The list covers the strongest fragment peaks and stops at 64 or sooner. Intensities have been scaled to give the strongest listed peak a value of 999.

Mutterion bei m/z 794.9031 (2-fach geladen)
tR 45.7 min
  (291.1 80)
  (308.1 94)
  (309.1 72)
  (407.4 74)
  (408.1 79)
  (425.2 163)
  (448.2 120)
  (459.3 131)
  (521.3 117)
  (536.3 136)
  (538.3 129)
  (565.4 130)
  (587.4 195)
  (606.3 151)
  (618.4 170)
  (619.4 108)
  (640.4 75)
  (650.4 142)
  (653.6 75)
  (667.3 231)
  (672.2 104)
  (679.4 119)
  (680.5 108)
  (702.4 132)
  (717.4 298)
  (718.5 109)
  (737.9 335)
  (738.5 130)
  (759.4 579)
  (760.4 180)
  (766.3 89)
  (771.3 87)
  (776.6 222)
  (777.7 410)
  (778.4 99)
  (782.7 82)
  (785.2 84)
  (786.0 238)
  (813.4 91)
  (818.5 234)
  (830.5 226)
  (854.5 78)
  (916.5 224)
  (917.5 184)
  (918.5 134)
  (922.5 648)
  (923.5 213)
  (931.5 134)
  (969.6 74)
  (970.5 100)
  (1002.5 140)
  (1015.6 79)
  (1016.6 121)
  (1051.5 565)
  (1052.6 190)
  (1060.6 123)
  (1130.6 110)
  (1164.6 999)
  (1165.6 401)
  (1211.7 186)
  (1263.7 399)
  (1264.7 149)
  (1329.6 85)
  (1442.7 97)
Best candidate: NPNVLEYGDGAAQIK (confidence 99%)
Molecular formula: C69H109N19O24
Calculated monoisotopic mass: 1587.7893 Da
Precursor mass error: +1.5 ppm
Matched intensity: 60%
Protein: Teichoic acid transport system ATP-binding protein (SAMN02745229_02742, A0A1M5ZVN3)
Protein's organism: Butyrivibrio fibrisolvens
Observed mass: 1587.792 Da
Order taken from the database: P2-N3, G10-A11, A12-Q13
Explained peaks:
  (291.1 80) = unassigned
  (308.1 94) = b3-H2O
  (309.1 72) = unassigned
  (407.4 74) = b4-H2O
  (408.1 79) = b4-NH3
  (425.2 163) = b4
  (448.2 120) = unassigned
  (459.3 131) = y4
  (521.3 117) = b5-NH3
  (536.3 136) = unassigned
  (538.3 129) = b5
  (565.4 130) = unassigned
  (587.4 195) = y6
  (606.3 151) = unassigned
  (618.4 170) = unassigned
  (619.4 108) = unassigned
  (640.4 75) = unassigned
  (650.4 142) = b6-NH3
  (653.6 75) = unassigned
  (667.3 231) = b6
  (672.2 104) = unassigned
  (679.4 119) = unassigned
  (680.5 108) = unassigned
  (702.4 132) = y7
  (717.4 298) = unassigned
  (718.5 109) = unassigned
  (737.9 335) = y14²⁺
  (738.5 130) = unassigned
  (759.4 579) = y8
  (760.4 180) = y8 13C
  (766.3 89) = unassigned
  (771.3 87) = unassigned
  (776.6 222) = unassigned
  (777.7 410) = unassigned
  (778.4 99) = unassigned
  (782.7 82) = unassigned
  (785.2 84) = unassigned
  (786.0 238) = precursor-H2O²⁺
  (813.4 91) = b7-NH3
  (818.5 234) = unassigned
  (830.5 226) = b7
  (854.5 78) = unassigned
  (916.5 224) = unassigned
  (917.5 184) = unassigned
  (918.5 134) = unassigned
  (922.5 648) = y9
  (923.5 213) = y9 13C
  (931.5 134) = unassigned
  (969.6 74) = unassigned
  (970.5 100) = unassigned
  (1002.5 140) = b9
  (1015.6 79) = unassigned
  (1016.6 121) = unassigned
  (1051.5 565) = y10
  (1052.6 190) = y10 13C
  (1060.6 123) = unassigned
  (1130.6 110) = b11
  (1164.6 999) = y11
  (1165.6 401) = y11 13C
  (1211.7 186) = unassigned
  (1263.7 399) = y12
  (1264.7 149) = y12 13C
  (1329.6 85) = b13
  (1442.7 97) = b14

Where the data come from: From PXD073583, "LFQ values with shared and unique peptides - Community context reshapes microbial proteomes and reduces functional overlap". Protease used: trypsin. The technique used to fragment the peptides was CID. Fragments were measured at unit resolution, so match them within 0.5 m/z.